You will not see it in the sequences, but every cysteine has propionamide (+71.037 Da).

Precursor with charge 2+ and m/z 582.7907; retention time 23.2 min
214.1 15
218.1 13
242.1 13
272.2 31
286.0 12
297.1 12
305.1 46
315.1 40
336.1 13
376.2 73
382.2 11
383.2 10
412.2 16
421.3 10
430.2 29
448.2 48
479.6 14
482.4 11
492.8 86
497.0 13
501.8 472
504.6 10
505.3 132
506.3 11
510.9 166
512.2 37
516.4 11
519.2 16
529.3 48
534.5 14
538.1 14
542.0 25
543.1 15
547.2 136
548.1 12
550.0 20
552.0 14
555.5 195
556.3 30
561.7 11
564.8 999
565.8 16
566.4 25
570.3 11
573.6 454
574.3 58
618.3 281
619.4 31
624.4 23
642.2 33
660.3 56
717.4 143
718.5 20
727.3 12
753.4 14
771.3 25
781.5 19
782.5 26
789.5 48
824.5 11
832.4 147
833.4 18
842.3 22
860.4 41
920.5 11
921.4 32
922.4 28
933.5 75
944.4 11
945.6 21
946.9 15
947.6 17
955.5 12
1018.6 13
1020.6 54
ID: GSSTDVIEASAK (0.99)
Modified residues: none
Molecular formula: C47H81N13O21
Error: -0.1 ppm
Matched intensity: 55%
Bonds covered: 8 of 11
Precursor neutral mass: 1163.567 Da
Order taken from the database: G1-S2, S10-K12
Ion assignments: 315.1 b4-H2O; 376.2 y4; 430.2 b5-H2O; 448.2 b5; 501.8 y10-H2O++; 505.3 y5; 506.3 y5 13C; 510.9 y10++; 529.3 b6-H2O; 547.2 b6; 548.1 b6 13C; 573.6 prec-H2O++; 618.3 y6; 619.4 y6 13C; 642.2 b7-H2O; 660.3 b7; 717.4 y7; 718.5 y7 13C; 771.3 b8-H2O; 789.5 b8; 832.4 y8; 833.4 y8 13C; 860.4 b9; 933.5 y9; 1020.6 y10

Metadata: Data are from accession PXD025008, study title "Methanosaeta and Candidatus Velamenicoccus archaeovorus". Recorded for this sample: run type: fraction series; organism: Methanosaeta and Candidatus Velamenicoccus archaeovorus (enrichment culture); material: cells; medium: methanogenic medium with limonene as carbon source; extract: 10 000 S pellet (10kS cells); fraction: gel slice 04. Digestion enzyme: trypsin. The fragmentation method was CID, and the measurements were made on LTQ Orbitrap Velos. Fragments were measured at unit resolution, so match them within 0.5 m/z.